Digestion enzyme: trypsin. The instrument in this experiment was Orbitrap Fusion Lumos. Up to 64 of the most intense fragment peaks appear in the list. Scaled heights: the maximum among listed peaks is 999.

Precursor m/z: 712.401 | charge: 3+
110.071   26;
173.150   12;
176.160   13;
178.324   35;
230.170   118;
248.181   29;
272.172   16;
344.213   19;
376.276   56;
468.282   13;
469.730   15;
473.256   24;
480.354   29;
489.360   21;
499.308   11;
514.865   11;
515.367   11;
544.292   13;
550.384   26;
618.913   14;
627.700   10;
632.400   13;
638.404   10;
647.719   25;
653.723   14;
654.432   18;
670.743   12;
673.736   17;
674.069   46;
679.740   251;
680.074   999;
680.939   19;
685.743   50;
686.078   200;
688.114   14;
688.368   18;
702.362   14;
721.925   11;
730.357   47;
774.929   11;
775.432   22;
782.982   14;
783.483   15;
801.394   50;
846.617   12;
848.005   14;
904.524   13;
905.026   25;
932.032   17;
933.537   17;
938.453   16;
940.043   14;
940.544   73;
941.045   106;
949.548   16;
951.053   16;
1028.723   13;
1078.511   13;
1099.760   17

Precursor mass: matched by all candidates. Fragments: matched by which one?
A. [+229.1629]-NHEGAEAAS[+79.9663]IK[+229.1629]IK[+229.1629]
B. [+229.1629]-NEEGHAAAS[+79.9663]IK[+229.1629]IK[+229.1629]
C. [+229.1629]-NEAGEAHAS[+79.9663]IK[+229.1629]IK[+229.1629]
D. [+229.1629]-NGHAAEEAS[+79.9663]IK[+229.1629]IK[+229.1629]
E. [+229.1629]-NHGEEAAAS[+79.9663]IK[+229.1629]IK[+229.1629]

Option C. The counts of b and y ions that match are 7 for A, 8 for B, 11 for C, 7 for D and 7 for E.

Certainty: confident
Fragment assignments: precursor-H3PO4(3+) = 679.740; intact tag = 230.170; y1 = 376.276; b6 = 801.394; b5 = 730.357; y4(2+) = 480.354; imm(H) = 110.071; y6-H3PO4(2+) = 550.384; b2 = 473.256; y2 = 489.360; b1 = 344.213; y8-H3PO4(2+) = 654.432; y6-H3PO4 = 1099.760; b7 = 938.453; y11-H3PO4(2+) iso1 = 783.483; b7(2+) = 469.730; y7-H3PO4(2+) = 618.913; y11-H3PO4(2+) = 782.982; a5 = 702.362; b9-H3PO4 = 1078.511; b3 = 544.292; y5-H3PO4 = 1028.723; y3 = 846.617; y5-H3PO4(2+) iso1 = 515.367; y5-H3PO4(2+) = 514.865; b11-H3PO4(2+) = 774.929